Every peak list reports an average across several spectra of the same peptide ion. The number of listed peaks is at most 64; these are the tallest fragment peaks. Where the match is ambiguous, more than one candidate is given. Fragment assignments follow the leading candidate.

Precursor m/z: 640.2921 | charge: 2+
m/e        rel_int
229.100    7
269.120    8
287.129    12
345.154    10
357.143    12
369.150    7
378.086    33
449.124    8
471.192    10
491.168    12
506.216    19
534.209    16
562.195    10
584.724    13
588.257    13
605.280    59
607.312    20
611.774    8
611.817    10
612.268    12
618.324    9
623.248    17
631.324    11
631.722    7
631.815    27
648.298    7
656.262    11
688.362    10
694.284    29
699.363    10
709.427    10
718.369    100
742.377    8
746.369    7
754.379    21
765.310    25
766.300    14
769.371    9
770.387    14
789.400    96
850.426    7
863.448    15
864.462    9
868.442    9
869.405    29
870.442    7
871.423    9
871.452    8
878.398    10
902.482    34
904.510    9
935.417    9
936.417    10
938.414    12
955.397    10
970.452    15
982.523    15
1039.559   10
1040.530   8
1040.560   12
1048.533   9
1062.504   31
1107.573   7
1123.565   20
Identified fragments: int(C(cam)LA) = 345.15 | b3 = 378.09 | b4 = 491.17 | y4 = 506.22 | y5-NH3 = 588.26 | y5 = 605.28 | y10²⁺ = 611.77 | y6 = 718.37 | y7 = 789.40 | y8 = 902.48 | y9 = 1062.50
Peptide call: GC(cam)C(cam)LAIVESDR, probability 99%

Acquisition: This sample is of Zea mays origin. Fragmentation: CID.